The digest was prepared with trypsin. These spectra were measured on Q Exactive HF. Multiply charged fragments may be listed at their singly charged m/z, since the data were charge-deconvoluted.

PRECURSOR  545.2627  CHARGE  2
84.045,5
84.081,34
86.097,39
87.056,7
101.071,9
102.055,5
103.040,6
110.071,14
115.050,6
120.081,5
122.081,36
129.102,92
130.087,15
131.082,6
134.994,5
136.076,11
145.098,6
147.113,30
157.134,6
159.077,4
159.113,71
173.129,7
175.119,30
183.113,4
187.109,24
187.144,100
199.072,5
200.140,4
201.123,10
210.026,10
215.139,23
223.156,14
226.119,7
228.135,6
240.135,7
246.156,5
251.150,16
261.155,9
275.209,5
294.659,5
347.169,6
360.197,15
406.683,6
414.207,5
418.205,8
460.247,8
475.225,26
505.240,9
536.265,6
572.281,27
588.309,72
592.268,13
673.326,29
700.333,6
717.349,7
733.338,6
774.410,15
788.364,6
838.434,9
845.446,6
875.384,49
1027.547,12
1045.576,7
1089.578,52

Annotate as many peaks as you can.
y1 +R (175.119) | y4 +NGE (475.225) | y5 +P (572.281) | y6 +T (673.326) | y8 +SD (875.384) | b2 +TL (215.139) | a2 (187.144) | imm. E-H2O (84.045) | imm. L/I (86.097) | imm. N (87.056) | imm. E (102.055)

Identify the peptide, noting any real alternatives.
TLSDTPNGER (confident, 99%)

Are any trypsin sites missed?
No missed sites.

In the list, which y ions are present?
y1, y4, y5, y6 and y8.